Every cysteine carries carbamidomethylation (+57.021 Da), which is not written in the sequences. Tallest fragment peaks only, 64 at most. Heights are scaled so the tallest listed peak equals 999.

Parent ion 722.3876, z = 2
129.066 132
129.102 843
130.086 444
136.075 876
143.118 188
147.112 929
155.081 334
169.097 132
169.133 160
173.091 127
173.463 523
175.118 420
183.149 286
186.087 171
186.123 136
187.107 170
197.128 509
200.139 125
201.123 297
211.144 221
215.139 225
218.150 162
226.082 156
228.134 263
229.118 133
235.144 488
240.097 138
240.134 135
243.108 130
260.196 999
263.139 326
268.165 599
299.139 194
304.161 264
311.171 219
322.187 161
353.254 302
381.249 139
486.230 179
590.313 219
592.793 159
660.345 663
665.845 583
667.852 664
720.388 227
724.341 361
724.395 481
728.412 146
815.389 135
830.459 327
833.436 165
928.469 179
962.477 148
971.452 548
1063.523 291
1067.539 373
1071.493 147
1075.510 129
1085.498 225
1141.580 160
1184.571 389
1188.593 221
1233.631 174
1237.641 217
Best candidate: LPGITEKDTNDIK
Confidence: 99%
Modified residues: none; Chemical formula: C62H106N16O23; Calculated mass: 1442.7617 Da; Explained intensity: 35%; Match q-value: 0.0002
Fragment matches: y_2 (260.196), y_1 (147.112), y_1-H2O (129.102), b_3 (268.165), y_12²⁺ (665.845), y_1-NH3 (130.086), b_11 (1184.571), a_4 (353.254), y_9 (1063.523), a_2 (183.149), b_2 (211.144), y_5 (590.313), y_11 (1233.631), y_7 (833.436), b_11²⁺ (592.793), y_8 (962.477), b_4 (381.249)

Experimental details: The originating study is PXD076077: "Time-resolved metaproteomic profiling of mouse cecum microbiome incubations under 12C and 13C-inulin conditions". Peptides were generated by digestion with trypsin. These are HCD spectra acquired on Orbitrap Fusion.